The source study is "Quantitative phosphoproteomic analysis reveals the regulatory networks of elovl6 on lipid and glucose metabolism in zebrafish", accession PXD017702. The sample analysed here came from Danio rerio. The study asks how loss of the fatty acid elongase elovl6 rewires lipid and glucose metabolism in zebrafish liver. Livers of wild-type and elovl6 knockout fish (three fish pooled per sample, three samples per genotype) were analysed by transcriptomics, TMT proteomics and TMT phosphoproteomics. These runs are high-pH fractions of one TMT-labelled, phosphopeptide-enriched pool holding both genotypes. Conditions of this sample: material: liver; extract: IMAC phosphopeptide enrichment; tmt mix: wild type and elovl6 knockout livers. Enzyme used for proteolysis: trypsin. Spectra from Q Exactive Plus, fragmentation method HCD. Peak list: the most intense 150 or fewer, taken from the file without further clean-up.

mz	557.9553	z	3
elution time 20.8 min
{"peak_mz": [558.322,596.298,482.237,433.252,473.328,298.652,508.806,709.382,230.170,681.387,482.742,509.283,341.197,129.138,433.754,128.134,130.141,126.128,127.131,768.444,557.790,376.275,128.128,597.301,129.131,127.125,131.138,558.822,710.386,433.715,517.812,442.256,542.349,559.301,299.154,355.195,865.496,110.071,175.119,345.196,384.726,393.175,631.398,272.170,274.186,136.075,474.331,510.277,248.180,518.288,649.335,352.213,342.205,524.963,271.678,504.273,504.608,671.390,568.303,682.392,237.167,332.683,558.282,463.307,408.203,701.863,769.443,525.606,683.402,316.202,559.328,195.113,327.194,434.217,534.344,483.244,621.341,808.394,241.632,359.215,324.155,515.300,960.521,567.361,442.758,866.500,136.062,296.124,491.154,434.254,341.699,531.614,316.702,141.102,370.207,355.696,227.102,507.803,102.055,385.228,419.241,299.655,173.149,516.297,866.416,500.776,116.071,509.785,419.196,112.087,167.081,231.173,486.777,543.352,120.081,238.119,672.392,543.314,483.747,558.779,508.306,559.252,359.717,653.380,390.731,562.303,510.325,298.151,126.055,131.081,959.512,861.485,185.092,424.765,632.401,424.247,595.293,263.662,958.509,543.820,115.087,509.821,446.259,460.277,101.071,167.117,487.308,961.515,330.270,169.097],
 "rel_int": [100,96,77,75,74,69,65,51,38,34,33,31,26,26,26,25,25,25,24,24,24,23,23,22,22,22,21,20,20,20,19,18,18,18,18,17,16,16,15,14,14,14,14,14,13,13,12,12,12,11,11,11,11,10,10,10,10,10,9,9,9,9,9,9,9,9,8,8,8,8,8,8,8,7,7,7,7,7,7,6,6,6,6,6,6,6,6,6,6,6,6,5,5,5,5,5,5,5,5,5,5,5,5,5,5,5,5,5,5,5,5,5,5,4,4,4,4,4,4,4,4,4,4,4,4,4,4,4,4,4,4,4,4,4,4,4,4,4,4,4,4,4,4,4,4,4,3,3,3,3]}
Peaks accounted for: b3 = 596.30, y6++ = 482.24, y6-H3PO4++ = 433.25, y2 = 473.33, b3++ = 298.65, b4 = 709.38, intact tag = 230.17, a4 = 681.39, y6++ 13C = 482.74, reporter ion = 129.14, y6-H3PO4++ 13C = 433.75, reporter ion = 128.13, reporter ion = 130.14, reporter ion = 126.13, reporter ion = 127.13, y5-H3PO4 = 768.44, y1 = 376.28, reporter ion = 128.13, b3 13C = 597.30, reporter ion = 129.13, reporter ion = 127.13, reporter ion = 131.14, b4 13C = 710.39, y5++ = 433.72, y3-H3PO4 = 542.35, b3++ 13C = 299.15, b4++ = 355.20, y6-H3PO4 = 865.50, imm(H) = 110.07, b1 = 345.20, y5-H3PO4++ = 384.73, y2 13C = 474.33, y3-H3PO4++ = 271.68, y4-H3PO4 = 671.39, a3 = 568.30, a4 13C = 682.39, y2++ = 237.17, y5-H3PO4 13C = 769.44, PP internal = 195.11, y5++ 13C = 434.22, y6++ 13C2 = 483.24, b2++ = 241.63, PPE internal = 324.16, y6-H3PO4 13C = 866.50, PPES(ph) internal = 491.15, y6-H3PO4++ 13C2 = 434.25, b4++ 13C = 355.70, PE internal = 227.10, imm(E) = 102.06, y5-H3PO4++ 13C = 385.23, b3++ 13C2 = 299.66, y5 = 866.42, intact tag 13C = 231.17, y3-H3PO4 13C = 543.35, y4-H3PO4 13C = 672.39, y6++ 13C3 = 483.75, PP-CO internal = 167.12
Possible identities:
#1 (tmt)-DHNIPPES(ph)PK(tmt), high
Modified residues: a TMT 6/10/11-plex tag on the N-terminus, phosphorylation on S8 and a TMT 6/10/11-plex tag on K10
Chemical formula: C65[13C]8H117N16[15N]2O24P
Theoretical neutral mass: 1670.8435 Da
Precursor mass error: +0.4 ppm
Cleavages seen: 7 of 9
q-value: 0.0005
Protein: Myosin-10 isoform X1 (myh10, A0A8M3BA62)